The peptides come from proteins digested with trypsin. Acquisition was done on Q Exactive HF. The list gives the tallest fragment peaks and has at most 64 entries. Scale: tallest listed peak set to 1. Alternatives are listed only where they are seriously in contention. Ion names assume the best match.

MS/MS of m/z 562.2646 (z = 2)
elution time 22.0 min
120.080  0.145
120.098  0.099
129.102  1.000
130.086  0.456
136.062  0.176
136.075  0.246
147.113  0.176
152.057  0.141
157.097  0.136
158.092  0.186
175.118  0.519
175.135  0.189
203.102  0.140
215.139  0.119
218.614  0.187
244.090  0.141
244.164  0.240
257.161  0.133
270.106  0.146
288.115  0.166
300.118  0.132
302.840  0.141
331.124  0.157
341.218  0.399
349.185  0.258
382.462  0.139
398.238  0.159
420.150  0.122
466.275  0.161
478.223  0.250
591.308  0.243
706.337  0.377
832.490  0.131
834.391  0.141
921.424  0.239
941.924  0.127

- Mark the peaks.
  y_1 +R 175.118 | y_3 +SS 349.185 | y_4 +E 478.223 | y_5 +L 591.308 | y_6 +D 706.337 | y_7 +Q 834.391 | y_8 +S 921.424 | b_2 +TT 203.102 | y_1-NH3 158.092 | internal SQD 331.124

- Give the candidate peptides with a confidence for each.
  TTSQDLESSR 99%

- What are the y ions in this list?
  y1, y3, y4, y5, y6, y7 and y8.